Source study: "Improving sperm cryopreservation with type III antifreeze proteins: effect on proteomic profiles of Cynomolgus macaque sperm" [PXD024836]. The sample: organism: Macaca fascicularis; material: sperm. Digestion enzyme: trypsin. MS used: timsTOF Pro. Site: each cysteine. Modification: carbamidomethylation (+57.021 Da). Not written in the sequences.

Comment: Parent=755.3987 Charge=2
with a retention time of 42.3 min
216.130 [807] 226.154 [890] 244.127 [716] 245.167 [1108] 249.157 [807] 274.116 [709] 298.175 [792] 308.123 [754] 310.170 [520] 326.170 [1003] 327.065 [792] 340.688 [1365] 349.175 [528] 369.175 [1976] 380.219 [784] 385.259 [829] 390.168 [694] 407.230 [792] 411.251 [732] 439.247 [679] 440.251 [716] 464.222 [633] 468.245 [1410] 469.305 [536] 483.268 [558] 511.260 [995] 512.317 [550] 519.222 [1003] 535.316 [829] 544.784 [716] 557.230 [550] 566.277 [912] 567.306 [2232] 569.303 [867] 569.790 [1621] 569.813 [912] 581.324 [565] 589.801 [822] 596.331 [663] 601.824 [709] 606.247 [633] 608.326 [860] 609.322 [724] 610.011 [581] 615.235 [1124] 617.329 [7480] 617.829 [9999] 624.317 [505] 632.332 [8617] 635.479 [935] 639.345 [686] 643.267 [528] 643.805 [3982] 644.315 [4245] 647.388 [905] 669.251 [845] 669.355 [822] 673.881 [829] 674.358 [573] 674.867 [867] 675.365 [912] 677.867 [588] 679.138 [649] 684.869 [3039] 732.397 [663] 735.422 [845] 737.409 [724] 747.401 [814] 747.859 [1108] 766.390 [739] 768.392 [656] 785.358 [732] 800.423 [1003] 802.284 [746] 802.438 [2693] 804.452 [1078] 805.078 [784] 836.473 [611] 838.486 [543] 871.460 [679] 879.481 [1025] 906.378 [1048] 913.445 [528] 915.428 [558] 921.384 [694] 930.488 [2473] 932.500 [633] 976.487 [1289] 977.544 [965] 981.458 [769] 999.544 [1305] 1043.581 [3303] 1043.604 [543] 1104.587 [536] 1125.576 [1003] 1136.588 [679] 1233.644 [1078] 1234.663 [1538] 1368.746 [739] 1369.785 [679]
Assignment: YIPHYTSLKPYK
Match probability: 0.90
Mods: none; Chemical formula: C74H108N16O18; Calculated mass: 1508.8028 Da; Precursor mass error: -13.2 ppm; Intensity explained: 23%; Neutral mass: 1508.783 Da; Termini: one end was not made by the enzyme; Order not shown by the fragments: S7-L8, Y11-K12
Marked peaks:
249.16  a2
310.17  y2
407.23  y3
483.27  a4
511.26  b4
535.32  y4
608.33  y10-H2O²⁺
617.33  y10²⁺
617.83  y10²⁺ 13C
673.88  y11²⁺
735.42  y6
836.47  y7
999.54  y8
1136.59  y9
1233.64  y10